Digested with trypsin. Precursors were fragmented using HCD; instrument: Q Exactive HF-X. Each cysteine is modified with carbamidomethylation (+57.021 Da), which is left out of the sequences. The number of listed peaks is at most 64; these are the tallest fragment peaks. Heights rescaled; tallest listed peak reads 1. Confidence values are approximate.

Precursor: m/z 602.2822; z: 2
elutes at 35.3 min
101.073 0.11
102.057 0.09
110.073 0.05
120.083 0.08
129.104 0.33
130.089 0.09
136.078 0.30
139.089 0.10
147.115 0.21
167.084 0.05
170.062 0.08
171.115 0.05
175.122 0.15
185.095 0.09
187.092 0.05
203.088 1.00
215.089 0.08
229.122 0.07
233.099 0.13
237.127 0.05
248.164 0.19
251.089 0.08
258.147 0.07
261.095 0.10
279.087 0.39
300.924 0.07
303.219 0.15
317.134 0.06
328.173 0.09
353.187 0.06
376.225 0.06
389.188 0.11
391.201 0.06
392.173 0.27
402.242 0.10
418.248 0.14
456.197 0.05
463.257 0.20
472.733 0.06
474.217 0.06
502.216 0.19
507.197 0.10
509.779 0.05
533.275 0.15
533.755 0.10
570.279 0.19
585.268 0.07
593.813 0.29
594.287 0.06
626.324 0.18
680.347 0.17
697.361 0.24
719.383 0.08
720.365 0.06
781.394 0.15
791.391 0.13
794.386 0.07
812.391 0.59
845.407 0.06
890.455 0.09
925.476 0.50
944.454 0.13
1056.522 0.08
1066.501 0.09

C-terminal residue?
That is lysine (K).

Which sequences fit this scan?
M(+15.99)MLDAYSQTK [fairly confident, 90%]; MM(+15.99)LDAYSQTK [doubtful, 10%]
The site of the modification is ambiguous.

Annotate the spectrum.
101.073 → imm. Q
129.104 → y1-H2O
130.089 → y1-NH3
136.078 → imm. Y
147.115 → y1
215.089 → b2-CH4SO
248.164 → y2
251.089 → a2
279.087 → b2
328.173 → b3-CH4SO
376.225 → y3
392.173 → b3
463.257 → y4
507.197 → b4
570.279 → prec-CH4SO²⁺
626.324 → y5
697.361 → y6
794.386 → y7-H2O
812.391 → y7
925.476 → y8
1056.522 → y9

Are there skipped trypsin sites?
None.

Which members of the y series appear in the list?
y1, y2, y3, y4, y5, y6, y7, y8 and y9.